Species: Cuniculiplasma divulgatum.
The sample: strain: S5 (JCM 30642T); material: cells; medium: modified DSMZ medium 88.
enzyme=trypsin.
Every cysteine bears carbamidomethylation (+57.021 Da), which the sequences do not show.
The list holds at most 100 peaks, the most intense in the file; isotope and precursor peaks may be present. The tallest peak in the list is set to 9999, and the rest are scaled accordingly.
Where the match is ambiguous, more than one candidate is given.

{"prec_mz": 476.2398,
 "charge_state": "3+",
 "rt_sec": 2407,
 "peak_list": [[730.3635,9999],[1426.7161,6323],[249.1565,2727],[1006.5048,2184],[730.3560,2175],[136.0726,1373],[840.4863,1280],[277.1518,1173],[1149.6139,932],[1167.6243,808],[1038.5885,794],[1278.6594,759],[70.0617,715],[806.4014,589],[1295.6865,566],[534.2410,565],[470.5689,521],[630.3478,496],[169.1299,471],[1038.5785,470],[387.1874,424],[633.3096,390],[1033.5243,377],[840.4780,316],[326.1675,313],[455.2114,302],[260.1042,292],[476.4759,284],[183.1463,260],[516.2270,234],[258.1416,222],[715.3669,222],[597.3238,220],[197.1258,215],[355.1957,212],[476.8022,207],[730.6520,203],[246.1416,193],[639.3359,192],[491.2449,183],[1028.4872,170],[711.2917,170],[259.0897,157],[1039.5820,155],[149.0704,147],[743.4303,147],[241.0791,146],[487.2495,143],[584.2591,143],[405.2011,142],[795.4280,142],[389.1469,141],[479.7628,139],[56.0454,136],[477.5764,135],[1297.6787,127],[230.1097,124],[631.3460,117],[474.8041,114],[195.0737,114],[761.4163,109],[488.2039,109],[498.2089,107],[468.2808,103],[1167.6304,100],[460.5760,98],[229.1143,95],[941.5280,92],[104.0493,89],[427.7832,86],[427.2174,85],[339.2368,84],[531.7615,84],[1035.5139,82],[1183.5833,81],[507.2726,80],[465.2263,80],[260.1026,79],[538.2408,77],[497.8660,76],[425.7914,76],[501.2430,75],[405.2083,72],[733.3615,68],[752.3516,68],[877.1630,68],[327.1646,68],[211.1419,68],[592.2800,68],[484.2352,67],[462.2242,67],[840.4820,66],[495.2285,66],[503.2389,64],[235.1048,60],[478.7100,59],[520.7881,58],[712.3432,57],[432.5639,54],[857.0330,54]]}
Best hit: MQEPTPIKEEPK
P(correct): 0.90
Calculated mass: 1425.7174 Da | Matched intensity: 30% | Neutral mass: 1425.698 Da | Order taken from the database: K8-E10, P11-K12
What each peak is: b2 = 260.10, y3-18 = 355.20, b3 = 389.15, y11^3 = 432.56, precursor-17^3 = 470.57, y4-18 = 484.24, b10^2 = 592.28, y5 = 630.35, y5+i = 631.35, y11-18^2 = 639.34, y6 = 743.43, y7 = 840.49, y8 = 941.53, y9 = 1038.58, y9+i = 1039.58, y10-18 = 1149.61, y10 = 1167.62, b10 = 1183.58, y11-17 = 1278.66, y11 = 1295.69, precursor = 1426.72